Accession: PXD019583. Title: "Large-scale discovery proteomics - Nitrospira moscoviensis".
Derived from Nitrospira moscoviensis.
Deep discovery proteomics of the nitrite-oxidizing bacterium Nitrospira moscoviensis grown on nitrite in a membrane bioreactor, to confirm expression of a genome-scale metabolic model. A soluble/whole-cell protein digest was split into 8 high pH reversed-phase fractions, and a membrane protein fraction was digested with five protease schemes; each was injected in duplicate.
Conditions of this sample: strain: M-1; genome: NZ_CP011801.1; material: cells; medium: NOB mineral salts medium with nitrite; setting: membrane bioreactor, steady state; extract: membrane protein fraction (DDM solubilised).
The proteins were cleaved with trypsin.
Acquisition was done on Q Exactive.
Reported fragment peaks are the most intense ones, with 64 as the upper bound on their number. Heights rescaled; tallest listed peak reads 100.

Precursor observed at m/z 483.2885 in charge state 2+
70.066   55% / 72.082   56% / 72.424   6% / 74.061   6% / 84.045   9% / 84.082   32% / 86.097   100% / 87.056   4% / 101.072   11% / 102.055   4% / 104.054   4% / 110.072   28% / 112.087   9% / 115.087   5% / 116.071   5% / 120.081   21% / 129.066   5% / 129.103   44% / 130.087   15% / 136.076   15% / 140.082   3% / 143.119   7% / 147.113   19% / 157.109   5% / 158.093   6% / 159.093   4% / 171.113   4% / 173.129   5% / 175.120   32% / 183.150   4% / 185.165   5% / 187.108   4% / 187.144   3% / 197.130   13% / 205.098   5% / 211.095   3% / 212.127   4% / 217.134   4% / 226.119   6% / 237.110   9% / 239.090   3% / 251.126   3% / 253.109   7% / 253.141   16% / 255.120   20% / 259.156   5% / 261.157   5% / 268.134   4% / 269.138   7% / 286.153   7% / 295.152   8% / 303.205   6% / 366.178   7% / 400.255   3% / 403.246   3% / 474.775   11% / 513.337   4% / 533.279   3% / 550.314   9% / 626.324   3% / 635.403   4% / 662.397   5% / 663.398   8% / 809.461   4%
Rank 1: RFVFIQR [0.99]
Chemical formula: C46H72N14O9; Calculated monoisotopic mass: 964.5607 Da; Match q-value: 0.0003; From protein: Putative Heavy metal efflux system, membrane fusion protein (NITMOv2_2615, A0A0K2GDK0); Position in protein: 387-393; Taxon: Nitrospira moscoviensis; Neutral mass: 964.562 Da
Interpreted peaks: 72.082 is imm V, 84.045 is imm Q-NH3, 86.097 is imm L/I, 101.072 is imm Q, 112.087 is imm R-NH3, 120.081 is imm F, 157.109 is y1-H2O, 158.093 is y1-NH3, 175.120 is y1, 286.153 is y2-NH3, 403.246 is b3, 474.775 is parent-NH3^2, 550.314 is b4, 635.403 is a5, 662.397 is y5, 663.398 is b5, 809.461 is y6